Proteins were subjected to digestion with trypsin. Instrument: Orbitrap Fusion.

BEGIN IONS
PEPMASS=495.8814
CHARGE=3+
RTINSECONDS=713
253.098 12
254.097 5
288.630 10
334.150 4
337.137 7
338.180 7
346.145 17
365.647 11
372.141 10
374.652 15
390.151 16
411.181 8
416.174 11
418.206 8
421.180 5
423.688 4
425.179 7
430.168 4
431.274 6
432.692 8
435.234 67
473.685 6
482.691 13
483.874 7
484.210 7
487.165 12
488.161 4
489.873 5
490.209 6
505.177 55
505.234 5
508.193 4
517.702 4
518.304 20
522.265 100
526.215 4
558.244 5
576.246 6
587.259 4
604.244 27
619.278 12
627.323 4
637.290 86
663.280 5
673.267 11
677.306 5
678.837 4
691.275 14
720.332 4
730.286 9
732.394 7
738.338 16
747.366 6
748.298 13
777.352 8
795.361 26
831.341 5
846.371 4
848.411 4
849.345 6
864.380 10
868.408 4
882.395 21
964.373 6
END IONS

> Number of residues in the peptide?
Number of residues: 13.

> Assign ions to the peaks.
337.137 = b6-H2O++; 338.180 = y2; 346.145 = b6++; 365.647 = b7-H2O++; 372.141 = b3-H2O; 374.652 = b7++; 390.151 = b3; 416.174 = b8-H2O++; 418.206 = y3-NH3; 425.179 = b8++; 432.692 = y8-H2O++; 435.234 = y3; 473.685 = b9-H2O++; 482.691 = b9++; 487.165 = b4-H2O; 489.873 = precursor-H2O+++; 490.209 = precursor-NH3+++; 505.177 = b4; 505.234 = y4-NH3; 522.265 = y4; 576.246 = a5; 604.244 = b5; 619.278 = y5-H2O; 637.290 = y5; 663.280 = a6; 673.267 = b6-H2O; 691.275 = b6; 720.332 = y6-H2O; 730.286 = b7-H2O; 738.338 = y6; 748.298 = b7; 777.352 = y7-H2O; 795.361 = y7; 831.341 = b8-H2O; 849.345 = b8; 864.380 = y8-H2O; 882.395 = y8; 964.373 = b9

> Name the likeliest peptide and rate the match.
DHHDVSGTDSPYR
Confidence: 0.99

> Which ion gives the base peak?
The ion at m/z 522.265 is y4, corresponding to the last 4 residues (SPYR), charge 1+.

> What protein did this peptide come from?
Urocanate hydratase (hutU, A0AA94F5Y5, Flavobacterium columnare), residues 536 to 548 (shared; other genes: 1).

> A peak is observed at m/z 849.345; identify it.
The peak at m/z 849.345 comes from b8, that is, the first 8 residues (DHHDVSGT), charge 1+.